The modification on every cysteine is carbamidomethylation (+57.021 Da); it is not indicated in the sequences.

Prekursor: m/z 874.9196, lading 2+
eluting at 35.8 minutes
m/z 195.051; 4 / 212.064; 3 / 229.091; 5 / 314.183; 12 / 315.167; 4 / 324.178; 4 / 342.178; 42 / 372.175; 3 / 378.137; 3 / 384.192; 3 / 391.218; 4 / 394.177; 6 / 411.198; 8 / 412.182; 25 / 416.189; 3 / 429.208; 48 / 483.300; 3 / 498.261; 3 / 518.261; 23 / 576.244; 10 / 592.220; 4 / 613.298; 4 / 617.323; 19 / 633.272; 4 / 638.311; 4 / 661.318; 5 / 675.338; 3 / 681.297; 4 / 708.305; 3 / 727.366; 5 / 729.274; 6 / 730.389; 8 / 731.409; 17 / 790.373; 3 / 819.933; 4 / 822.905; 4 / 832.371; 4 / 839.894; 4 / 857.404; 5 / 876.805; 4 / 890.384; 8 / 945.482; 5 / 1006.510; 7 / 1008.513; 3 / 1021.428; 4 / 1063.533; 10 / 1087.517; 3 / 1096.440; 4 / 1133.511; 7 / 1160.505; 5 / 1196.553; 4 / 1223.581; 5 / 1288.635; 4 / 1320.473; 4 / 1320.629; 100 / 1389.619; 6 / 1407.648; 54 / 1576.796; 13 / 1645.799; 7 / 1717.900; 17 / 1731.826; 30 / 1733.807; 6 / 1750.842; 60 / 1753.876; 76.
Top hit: NNLSPCGFEIVENQK
Confidence: 99%
Mods: only the fixed ones; Formula: C74H117N21O26S; Theoretical neutral mass: 1747.8199 Da; Precursor error: +2.7 ppm; Intensity explained: 49%; Cleavages seen: 9 of 14
Fragment assignments:
b2-NH3: 212.064
b2: 229.091
a3: 314.183
internal NLS: 315.167
b3: 342.178
b4-H2O: 411.198
b4-NH3: 412.182
b4: 429.208
y4: 518.261
y5: 617.323
b8: 890.384
y8: 1006.510
y9: 1063.533
y10: 1223.581
y11: 1320.629
y12-H2O: 1389.619
y12: 1407.648

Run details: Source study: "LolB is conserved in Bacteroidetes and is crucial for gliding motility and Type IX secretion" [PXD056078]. Origin (species): Flavobacterium johnsoniae. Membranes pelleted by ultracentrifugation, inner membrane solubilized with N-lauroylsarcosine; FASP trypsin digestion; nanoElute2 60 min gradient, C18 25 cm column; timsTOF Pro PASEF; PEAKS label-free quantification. Digestion of the proteins employed trypsin. Note that the instrument was timsTOF Pro.